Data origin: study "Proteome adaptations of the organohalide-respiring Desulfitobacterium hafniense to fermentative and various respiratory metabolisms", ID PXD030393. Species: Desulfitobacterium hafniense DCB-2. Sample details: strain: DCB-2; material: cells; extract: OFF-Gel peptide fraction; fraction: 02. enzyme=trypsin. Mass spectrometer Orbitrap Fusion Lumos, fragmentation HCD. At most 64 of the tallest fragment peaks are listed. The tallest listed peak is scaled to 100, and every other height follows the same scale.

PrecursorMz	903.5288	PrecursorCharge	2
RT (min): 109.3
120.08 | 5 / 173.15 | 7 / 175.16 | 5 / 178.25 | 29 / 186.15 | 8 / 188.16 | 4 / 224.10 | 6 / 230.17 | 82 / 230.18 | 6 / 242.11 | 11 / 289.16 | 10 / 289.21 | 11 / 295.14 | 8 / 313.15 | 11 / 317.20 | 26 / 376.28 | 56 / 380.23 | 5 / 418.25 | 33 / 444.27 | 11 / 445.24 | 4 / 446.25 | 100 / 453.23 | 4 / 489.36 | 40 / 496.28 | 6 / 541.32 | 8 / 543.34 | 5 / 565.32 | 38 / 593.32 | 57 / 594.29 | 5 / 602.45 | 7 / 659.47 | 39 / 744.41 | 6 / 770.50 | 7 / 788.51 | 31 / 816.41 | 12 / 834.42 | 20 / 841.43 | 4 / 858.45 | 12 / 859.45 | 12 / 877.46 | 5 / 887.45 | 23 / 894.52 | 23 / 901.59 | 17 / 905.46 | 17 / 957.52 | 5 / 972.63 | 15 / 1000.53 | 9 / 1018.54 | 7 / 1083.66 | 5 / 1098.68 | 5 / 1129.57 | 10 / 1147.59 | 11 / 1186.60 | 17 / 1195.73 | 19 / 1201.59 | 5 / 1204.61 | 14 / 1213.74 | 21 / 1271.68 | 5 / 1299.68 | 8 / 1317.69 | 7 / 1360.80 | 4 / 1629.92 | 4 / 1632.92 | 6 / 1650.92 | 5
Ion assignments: y(1)+ at 376.28, y(2)+ at 489.36, y(3)+ at 602.45, y(4)+ at 659.47, y(5)+ at 788.51, y(6)+ at 901.59, y(7)+ at 972.63, y(9)+ at 1213.74, y(10)+ at 1360.80, b(1)+ at 317.20, b(2)+ at 446.25, b(3)+ at 593.32, b(5)+ at 834.42, b(6)+ at 905.46, b(7)+ at 1018.54, b(8)+ at 1147.59, b(9)+ at 1204.61, b(10)+ at 1317.69, y(5)-H2O+ at 770.50, y(8)-NH3+ at 1083.66, y(9)-H2O+ at 1195.73, b(5)-H2O+ at 816.41, b(6)-H2O+ at 887.45, b(7)-H2O+ at 1000.53, b(8)-H2O+ at 1129.57, b(9)-H2O+ at 1186.60, b(10)-H2O+ at 1299.68, a(1)+ at 289.21, a(2)+ at 418.25, a(3)+ at 565.32, a(6)+ at 877.46, prec-H2O++ at 894.52, P[Oxidation]Q internal at 242.11, P[Oxidation]QA internal at 313.15, immonium F at 120.08, cleaved tag at 230.17
Best candidate: [TMT6plex]-SEFP[Oxidation]QAIEGILK[TMT6plex]
Certainty: moderate
Lower-ranked matches: none found
Precursor neutral mass: 1805.043 Da